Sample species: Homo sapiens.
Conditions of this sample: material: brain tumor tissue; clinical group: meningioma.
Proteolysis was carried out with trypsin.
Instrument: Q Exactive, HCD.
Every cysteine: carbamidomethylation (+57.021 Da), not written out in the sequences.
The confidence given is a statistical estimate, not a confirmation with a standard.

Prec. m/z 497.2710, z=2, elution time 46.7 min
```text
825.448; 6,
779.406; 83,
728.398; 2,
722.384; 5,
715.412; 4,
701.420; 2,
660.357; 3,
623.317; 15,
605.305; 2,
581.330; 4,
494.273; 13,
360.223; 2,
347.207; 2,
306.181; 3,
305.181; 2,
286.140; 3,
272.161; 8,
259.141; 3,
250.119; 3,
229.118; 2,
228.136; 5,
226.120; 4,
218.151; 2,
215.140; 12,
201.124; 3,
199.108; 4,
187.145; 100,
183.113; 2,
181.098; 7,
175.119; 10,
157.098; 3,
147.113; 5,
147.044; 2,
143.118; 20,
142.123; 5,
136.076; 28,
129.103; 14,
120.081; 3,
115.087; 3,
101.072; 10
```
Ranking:
1. TIGVEFATR [99%]
Modifications: none
Chemical formula: C44H72N12O14
Calculated monoisotopic mass: 992.5291 Da
Cleavages seen: 6 of 8
Specificity: one end was not made by the enzyme
Order taken from the database: T1-I2, A7-T8
Annotation:
```text
825.448; 6 <?>,
779.406; 83 <y7+>,
728.398; 2 <?>,
722.384; 5 <y6+>,
715.412; 4 <?>,
701.420; 2 <?>,
660.357; 3 <?>,
623.317; 15 <y5+>,
605.305; 2 <y5-H2O+>,
581.330; 4 <?>,
494.273; 13 <y4+>,
360.223; 2 <?>,
347.207; 2 <y3+>,
306.181; 3 <?>,
305.181; 2 <?>,
286.140; 3 <internal-GVE>,
272.161; 8 <b3+>,
259.141; 3 <y2-NH3+>,
250.119; 3 <?>,
229.118; 2 <internal-VE>,
228.136; 5 <?>,
226.120; 4 <?>,
218.151; 2 <?>,
215.140; 12 <b2+>,
201.124; 3 <internal-VE-CO>,
199.108; 4 <?>,
187.145; 100 <a2+>,
183.113; 2 <?>,
181.098; 7 <?>,
175.119; 10 <y1+>,
157.098; 3 <internal-GV>,
147.113; 5 <?>,
147.044; 2 <?>,
143.118; 20 <?>,
142.123; 5 <?>,
136.076; 28 <?>,
129.103; 14 <internal-GV-CO>,
120.081; 3 <immonium F>,
115.087; 3 <?>,
101.072; 10 <?>
```